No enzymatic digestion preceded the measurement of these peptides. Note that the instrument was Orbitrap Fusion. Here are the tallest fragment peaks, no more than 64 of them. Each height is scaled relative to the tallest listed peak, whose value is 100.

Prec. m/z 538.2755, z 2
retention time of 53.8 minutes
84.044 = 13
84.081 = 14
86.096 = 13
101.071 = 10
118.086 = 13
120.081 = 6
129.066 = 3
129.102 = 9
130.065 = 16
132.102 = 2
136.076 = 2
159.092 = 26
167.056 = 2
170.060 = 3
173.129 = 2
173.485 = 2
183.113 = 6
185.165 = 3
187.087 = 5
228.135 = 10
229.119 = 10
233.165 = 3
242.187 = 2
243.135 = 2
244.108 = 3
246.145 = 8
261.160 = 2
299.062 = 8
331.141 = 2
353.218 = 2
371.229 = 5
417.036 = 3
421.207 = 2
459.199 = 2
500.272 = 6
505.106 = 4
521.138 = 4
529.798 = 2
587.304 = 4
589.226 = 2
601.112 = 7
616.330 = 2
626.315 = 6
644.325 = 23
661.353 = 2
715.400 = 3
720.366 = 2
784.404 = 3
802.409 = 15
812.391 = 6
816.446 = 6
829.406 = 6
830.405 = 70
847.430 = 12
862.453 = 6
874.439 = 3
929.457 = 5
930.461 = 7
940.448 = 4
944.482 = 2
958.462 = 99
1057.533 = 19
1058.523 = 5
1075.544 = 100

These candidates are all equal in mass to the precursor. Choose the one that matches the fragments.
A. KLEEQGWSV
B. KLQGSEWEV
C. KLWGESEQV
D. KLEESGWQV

Candidate D.

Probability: 99%
Assignments: 118.09: y1, 246.15: y2, 242.19: b2, 371.23: b3, 500.27: b4, 587.30: b5, 644.33: b6, 830.41: b7, 958.46: b8, 228.14: y2-H2O, 229.12: y2-NH3, 353.22: b3-H2O, 626.32: b6-H2O, 812.39: b7-H2O, 940.45: b8-H2O, 616.33: a6, 802.41: a7, 1075.54: precursor, 243.14: internal-LE, 244.11: internal-GW, 331.14: internal-SGW, 459.20: internal-SGWQ, 84.04: immonium E-H2O, 84.08: immonium K-NH3, 86.10: immonium L/I, 101.07: immonium Q, 159.09: immonium W